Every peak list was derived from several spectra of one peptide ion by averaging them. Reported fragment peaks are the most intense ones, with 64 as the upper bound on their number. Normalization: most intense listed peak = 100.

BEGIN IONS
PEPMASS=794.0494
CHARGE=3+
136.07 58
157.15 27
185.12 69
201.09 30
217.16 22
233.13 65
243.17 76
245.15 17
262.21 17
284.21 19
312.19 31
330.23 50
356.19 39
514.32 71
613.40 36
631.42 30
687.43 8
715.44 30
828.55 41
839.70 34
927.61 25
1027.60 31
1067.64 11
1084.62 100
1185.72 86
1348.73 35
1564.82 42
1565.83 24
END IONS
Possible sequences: {"EMLEEAISEYTGTVITVSHDR": "90%"}
Molecular formula: C101H162N26O38S
Intensity explained: 66%
Backbone bonds with an ion: 8 of 20
Ions assigned: y4+ (514.32), y5+ +V (613.40), y9+ (1027.60), y10+ +G (1084.62), y11+ +T (1185.72), y12+ +Y (1348.73), y14+ +SE (1564.82), y15++ +I (839.70), y1-H2O+ (157.15), y10-NH3+ (1067.64), b2-H2O+ (243.17), b3-H2O+ (356.19), a2+ (233.13), Imm-Y (136.07), y14+ M+1 (1565.83)

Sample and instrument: The sample was sourced from Zea mays. Fragmentation: HCD. Expect fragment mass errors of up to 0.5 m/z.